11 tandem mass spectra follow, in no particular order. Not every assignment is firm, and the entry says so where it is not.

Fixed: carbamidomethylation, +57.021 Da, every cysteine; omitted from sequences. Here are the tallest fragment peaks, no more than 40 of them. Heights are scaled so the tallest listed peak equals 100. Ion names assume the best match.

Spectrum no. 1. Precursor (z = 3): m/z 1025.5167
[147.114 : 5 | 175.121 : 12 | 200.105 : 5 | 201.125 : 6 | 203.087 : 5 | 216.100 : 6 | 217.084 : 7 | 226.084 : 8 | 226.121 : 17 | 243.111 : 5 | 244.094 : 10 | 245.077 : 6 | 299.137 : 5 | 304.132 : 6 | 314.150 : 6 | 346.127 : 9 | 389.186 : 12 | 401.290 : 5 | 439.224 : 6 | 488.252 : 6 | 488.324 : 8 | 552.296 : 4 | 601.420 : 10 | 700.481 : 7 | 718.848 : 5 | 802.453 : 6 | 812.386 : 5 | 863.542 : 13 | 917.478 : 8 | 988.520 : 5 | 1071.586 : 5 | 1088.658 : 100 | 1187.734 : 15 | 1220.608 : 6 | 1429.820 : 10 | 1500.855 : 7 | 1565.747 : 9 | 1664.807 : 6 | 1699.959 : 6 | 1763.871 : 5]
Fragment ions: none
Rank 1: unassigned

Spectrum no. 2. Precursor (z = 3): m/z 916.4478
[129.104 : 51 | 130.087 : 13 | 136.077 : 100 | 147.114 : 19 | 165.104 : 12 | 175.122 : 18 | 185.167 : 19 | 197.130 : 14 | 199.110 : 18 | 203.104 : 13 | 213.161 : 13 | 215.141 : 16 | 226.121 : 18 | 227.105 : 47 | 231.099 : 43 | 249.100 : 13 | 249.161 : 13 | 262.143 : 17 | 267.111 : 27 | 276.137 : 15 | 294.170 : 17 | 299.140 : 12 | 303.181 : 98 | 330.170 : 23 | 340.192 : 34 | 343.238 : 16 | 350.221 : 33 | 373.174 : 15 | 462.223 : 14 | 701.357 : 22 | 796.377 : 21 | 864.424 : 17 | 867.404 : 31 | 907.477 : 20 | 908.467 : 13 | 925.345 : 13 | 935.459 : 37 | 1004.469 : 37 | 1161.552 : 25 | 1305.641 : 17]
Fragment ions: none
Rank 1: no peptide assigned

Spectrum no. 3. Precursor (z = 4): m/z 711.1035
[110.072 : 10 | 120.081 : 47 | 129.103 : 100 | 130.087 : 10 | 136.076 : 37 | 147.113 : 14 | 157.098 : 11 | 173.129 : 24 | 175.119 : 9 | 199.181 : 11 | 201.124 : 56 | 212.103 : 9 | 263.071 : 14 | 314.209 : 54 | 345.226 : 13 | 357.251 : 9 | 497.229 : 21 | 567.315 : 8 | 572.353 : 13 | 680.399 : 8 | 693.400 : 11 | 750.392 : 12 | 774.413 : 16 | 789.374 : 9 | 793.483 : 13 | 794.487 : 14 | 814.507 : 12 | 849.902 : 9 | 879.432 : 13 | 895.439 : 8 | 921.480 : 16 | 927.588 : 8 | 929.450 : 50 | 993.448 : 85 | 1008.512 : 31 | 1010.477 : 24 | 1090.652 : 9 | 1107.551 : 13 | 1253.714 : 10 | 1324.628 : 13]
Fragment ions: none
Rank 1: unknown

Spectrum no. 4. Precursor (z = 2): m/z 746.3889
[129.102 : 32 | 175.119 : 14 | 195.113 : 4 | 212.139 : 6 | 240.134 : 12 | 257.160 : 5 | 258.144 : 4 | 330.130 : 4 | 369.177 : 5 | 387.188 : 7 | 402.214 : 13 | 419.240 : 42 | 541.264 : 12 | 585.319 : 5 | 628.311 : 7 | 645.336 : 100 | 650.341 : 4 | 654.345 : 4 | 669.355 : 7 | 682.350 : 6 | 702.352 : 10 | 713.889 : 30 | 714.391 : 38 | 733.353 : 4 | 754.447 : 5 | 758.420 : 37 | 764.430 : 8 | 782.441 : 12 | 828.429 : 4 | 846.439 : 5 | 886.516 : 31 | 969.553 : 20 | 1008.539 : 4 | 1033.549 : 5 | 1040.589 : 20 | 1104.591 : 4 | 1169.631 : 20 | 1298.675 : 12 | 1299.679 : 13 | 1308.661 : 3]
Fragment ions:
* 175.12 = y1 +R
* 419.24 = y3 +PF
* 645.34 = y5 +PE
* 758.42 = y6 +I
* 886.52 = y7 +K
* 1033.55 = y8 +M[Oxidation]
* 1104.59 = y9 +A
* 258.14 = b2 +KE
* 387.19 = b3 +E
* 733.35 = b6 +AM[Oxidation]K
* 846.44 = b7 +I
* 402.21 = y3-NH3
* 628.31 = y5-NH3
* 969.55 = y8-CH4SO
* 1040.59 = y9-CH4SO
* 1169.63 = y10-CH4SO
* 1298.68 = y11-CH4SO
* 240.13 = b2-H2O
* 369.18 = b3-H2O
* 541.26 = b5-CH4SO
* 669.36 = b6-CH4SO
* 782.44 = b7-CH4SO
* 828.43 = b7-H2O
* 1008.54 = b9-CH4SO
* 713.89 = precursor-CH4SO(2+)
* 330.13 = internal EEA
* 714.39 = precursor-CH4SO(2+) 13C
* 1299.68 = y11-CH4SO 13C
Rank 1: KEEAM[Oxidation]KIPEPFR selected as M+1, probability 99%
Theoretical neutral mass: 1489.7599 Da

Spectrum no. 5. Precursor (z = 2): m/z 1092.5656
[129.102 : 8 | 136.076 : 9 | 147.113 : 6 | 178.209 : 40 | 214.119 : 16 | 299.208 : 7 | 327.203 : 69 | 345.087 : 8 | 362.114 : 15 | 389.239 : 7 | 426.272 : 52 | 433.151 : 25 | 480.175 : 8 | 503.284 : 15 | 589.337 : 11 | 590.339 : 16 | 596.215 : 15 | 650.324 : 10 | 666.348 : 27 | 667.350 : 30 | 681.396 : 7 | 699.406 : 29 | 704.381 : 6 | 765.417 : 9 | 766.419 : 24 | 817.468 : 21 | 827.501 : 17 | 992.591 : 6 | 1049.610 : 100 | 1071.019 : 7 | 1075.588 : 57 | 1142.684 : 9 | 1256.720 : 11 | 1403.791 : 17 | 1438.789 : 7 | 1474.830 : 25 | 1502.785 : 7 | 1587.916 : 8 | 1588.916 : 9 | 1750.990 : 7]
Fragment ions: none
Rank 1: unassigned

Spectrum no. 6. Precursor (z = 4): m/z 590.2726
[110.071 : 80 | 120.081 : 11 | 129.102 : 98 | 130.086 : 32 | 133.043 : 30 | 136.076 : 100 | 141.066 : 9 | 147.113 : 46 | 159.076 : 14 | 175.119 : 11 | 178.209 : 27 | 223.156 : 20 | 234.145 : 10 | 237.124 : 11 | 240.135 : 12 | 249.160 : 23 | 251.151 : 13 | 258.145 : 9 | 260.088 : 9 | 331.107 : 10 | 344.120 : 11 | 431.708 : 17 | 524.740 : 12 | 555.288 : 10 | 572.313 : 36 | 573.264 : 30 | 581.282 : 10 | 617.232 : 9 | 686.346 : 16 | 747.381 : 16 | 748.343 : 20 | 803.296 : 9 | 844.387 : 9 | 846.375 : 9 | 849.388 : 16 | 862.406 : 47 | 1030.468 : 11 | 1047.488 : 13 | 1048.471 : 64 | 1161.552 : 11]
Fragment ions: none
Rank 1: none found

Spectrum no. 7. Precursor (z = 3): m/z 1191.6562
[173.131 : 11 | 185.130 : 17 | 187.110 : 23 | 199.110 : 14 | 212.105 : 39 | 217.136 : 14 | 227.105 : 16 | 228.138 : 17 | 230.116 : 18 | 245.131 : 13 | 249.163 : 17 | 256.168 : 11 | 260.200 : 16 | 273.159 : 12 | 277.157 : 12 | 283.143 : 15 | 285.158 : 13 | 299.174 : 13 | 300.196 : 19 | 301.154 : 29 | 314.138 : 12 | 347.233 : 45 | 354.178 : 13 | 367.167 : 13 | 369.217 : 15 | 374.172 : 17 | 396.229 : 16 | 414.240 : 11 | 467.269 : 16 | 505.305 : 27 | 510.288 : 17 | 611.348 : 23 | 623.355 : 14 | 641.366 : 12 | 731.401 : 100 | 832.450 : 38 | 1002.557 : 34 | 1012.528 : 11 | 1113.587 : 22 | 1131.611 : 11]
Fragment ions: none
Rank 1: no reliable match

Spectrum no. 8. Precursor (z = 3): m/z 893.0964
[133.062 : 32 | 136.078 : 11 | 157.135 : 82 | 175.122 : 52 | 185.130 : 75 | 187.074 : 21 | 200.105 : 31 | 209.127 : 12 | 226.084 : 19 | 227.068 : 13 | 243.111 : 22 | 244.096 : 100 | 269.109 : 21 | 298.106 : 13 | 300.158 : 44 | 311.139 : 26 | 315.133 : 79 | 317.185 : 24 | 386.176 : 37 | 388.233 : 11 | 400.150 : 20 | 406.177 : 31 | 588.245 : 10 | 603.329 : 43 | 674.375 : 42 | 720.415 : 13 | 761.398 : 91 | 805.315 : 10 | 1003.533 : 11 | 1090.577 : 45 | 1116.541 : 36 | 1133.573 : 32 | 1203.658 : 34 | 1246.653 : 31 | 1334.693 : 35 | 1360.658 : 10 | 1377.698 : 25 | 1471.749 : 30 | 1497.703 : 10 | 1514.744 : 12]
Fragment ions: none
Rank 1: unassigned

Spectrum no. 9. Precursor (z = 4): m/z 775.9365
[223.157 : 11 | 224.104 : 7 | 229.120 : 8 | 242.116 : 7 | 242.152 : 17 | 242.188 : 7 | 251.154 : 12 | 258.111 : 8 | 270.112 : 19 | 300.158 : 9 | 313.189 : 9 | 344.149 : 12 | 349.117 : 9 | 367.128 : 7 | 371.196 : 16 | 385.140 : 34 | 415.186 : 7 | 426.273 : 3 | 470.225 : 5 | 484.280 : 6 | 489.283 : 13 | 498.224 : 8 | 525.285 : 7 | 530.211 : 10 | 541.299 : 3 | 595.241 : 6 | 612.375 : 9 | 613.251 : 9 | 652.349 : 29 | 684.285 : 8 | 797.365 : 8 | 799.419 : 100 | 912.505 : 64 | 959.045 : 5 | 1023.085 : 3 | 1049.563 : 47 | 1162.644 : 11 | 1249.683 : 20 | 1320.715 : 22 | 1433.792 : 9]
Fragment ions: none
Rank 1: no peptide assigned

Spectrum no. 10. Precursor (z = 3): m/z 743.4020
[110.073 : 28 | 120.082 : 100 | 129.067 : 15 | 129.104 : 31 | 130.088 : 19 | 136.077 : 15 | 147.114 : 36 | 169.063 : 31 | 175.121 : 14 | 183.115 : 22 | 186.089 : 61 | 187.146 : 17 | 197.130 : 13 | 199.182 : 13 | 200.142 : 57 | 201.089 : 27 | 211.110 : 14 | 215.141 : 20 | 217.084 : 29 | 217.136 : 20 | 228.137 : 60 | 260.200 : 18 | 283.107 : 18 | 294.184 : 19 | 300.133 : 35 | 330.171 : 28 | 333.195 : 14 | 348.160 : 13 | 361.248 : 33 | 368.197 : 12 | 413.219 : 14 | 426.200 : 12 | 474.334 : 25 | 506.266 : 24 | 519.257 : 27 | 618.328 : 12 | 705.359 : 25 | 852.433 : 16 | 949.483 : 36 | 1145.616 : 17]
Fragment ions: none
Rank 1: unidentified

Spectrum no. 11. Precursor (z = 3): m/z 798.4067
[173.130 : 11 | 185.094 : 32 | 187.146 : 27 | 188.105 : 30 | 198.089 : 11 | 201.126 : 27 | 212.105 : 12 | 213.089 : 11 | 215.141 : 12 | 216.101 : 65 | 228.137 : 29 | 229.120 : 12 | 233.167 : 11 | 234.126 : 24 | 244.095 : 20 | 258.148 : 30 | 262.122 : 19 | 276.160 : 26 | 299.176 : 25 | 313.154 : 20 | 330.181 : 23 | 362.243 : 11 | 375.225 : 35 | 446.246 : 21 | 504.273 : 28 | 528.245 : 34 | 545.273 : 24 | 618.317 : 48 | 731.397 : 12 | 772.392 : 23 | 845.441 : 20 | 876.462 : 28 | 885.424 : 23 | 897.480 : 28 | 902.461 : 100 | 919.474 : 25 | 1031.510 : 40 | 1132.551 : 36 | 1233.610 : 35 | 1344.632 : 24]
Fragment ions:
* 276.16 = y2 +EK
* 375.23 = y3 +V
* 504.27 = y4 +E
* 618.32 = y5 +N
* 731.40 = y6 +L
* 845.44 = y7 +N
* 902.46 = y8 +G
* 1031.51 = y9 +E
* 1132.55 = y10 +T
* 1233.61 = y11 +T
* 545.27 = b5
* 772.39 = b7 +IN
* 919.47 = b8 +F
* 258.15 = y2-H2O
* 885.42 = y8-NH3
* 1344.63 = y12-NH3
* 528.25 = b5-NH3
* 201.13 = internal EV-CO
* 216.10 = internal NE-CO
* 228.14 = internal IN
* 229.12 = internal EV
* 234.13 = internal NF-CO
* 244.10 = internal NE
* 262.12 = internal NF
* 299.18 = internal AIN
* 446.25 = internal AINF
Rank 1: [Acetyl]-N[Deamidated]TSKAINFIQTTEGNLNEVEK, probability 80%; or [Acetyl]-NTSKAIN[Deamidated]FIQTTEGNLNEVEK, probability 15%

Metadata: The sample was prepared from Borreliella burgdorferi.